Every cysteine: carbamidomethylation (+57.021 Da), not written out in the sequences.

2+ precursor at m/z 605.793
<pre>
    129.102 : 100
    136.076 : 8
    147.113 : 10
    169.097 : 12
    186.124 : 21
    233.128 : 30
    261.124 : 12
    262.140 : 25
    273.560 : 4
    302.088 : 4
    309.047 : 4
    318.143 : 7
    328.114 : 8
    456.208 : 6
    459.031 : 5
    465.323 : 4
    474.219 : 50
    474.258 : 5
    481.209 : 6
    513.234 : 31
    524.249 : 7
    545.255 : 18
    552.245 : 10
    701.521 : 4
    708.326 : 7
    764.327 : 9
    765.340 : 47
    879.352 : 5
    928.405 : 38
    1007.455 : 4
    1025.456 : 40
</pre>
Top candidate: GKPYGYAPDDK
Probability: 99%
Other candidates: none in contention
Mods: none | Theoretical neutral mass: 1209.5666 Da | Matched intensity: 91% | Bond coverage: 8 of 10 | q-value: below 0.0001 | From protein: Cyclin-dependent kinase 12 (LOC113492083, A0A7E5VA88) | Protein positions: 834-844 | Stretches of unproven order: G1-K2, P8-D9
Assignments: y1-H2O (129.10); y4 (474.22); y7 (765.34); y9 (1025.46); y8 (928.41); y9²⁺ (513.23); int PY-CO (233.13); y2 (262.14); b2 (186.12); y5 (545.26); b2-NH3 (169.10); int PY (261.12); int PYGYA (552.25); y1 (147.11); immonium Y (136.08); int PDD (328.11); y6 (708.33); int PYG (318.14); int PYGY (481.21); y4-H2O (456.21); y9-H2O (1007.46)

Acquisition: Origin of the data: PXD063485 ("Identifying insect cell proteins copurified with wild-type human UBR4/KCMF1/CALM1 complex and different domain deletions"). Derived from Trichoplusia ni. Sample details: strain: High Five cells; material: purified recombinant human UBR4/KCMF1/CALM1 complex with copurified insect proteins; extract: HisTrap affinity and size-exclusion purification. Proteins were proteolysed with trypsin. Mass spectrometer Orbitrap Exploris 480, fragmentation HCD.